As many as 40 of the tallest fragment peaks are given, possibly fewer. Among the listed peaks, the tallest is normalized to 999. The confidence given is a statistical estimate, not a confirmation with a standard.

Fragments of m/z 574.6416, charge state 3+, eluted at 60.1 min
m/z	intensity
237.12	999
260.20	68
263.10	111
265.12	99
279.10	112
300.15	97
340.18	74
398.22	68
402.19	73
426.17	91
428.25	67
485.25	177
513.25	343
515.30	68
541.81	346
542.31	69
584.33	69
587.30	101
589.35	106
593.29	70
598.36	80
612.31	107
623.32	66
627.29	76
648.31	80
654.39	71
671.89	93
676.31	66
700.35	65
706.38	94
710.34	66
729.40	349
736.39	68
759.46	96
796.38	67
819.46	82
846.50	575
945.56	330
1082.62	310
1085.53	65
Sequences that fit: {"TYDFIHVSGIESLIK": "99%"}
Formula: C80H124N18O24
Theoretical neutral mass: 1720.9036 Da
Precursor mass error: -0.4 ppm
Matched intensity: 68%
Measured neutral mass: 1720.903 Da
Order not shown by the fragments: T1-Y2, G9-I10, E11-L13, I14-K15
Ion assignments: 237.12 is a(2) | 260.20 is y(2) | 263.10 is int. DF | 265.12 is b(2) | 279.10 is int. YD | 426.17 is int. YDF | 513.25 is int. DFIH | 541.81 is y(10)++ | 589.35 is y(5) | 598.36 is y(11)++ | 671.89 is y(12)++ | 729.40 is y(13)++ | 759.46 is y(7) | 846.50 is y(8) | 945.56 is y(9) | 1082.62 is y(10)

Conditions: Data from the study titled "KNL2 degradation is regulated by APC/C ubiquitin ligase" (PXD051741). Biological source: Arabidopsis thaliana. Conditions of this sample: extract: IgG bead affinity purification, in-gel tryptic digest. Peptides were generated by digestion with trypsin. Run on maXis.